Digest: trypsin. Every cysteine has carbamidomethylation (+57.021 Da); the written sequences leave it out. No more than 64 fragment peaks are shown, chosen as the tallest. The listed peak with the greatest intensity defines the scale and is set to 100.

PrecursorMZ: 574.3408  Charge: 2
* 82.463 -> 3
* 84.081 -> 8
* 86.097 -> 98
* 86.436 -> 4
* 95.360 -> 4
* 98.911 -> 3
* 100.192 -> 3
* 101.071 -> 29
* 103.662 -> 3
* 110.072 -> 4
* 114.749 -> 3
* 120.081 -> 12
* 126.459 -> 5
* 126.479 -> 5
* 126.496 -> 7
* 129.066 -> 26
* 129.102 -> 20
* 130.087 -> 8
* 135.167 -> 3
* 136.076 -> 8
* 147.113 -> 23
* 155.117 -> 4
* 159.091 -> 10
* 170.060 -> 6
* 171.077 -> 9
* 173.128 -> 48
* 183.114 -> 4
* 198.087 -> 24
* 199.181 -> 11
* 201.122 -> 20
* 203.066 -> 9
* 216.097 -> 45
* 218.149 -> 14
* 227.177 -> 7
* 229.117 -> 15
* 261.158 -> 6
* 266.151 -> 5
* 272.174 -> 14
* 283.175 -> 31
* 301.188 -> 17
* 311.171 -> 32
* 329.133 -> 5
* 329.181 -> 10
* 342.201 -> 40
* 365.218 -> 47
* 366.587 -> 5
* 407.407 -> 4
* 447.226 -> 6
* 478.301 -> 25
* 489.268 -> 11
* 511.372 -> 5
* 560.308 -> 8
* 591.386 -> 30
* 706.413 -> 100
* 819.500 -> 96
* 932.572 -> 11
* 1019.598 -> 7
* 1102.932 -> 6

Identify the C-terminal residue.
The residue is lysine (K).

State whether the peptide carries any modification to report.
No, nothing to report.

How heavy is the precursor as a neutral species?
Neutral mass = 2 × (m/z − 1.00728) = 1146.667 Da.

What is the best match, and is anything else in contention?
GASLIDILFAK 0.99

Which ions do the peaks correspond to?
147.11 -> y1 | 218.15 -> y2 | 365.22 -> y3 | 478.30 -> y4 | 591.39 -> y5 | 706.41 -> y6 | 819.50 -> y7 | 932.57 -> y8 | 129.07 -> b2 | 216.10 -> b3 | 329.18 -> b4 | 129.10 -> y1-H2O | 130.09 -> y1-NH3 | 201.12 -> y2-NH3 | 198.09 -> b3-H2O | 311.17 -> b4-H2O | 101.07 -> a2 | 301.19 -> a4 | 199.18 -> internal LI-CO | 227.18 -> internal LI | 229.12 -> internal ID | 261.16 -> internal LF | 342.20 -> internal LID | 489.27 -> internal DILF | 84.08 -> imm. K-NH3 | 86.10 -> imm. L/I | 120.08 -> imm. F

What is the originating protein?
mRNA export factor GLE1 (SMACR_07543, A0A8S8ZUH9), residues 376 to 386.

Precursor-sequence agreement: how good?
Theoretical m/z = 574.3397, thus error = +1.9 ppm.

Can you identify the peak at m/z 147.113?
m/z 147.113 is assigned as y1, that is, the last residue (K), charge 1+.

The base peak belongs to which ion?
The signal at m/z 706.413 corresponds to y6, namely the last 6 residues (DILFAK), charge 1+.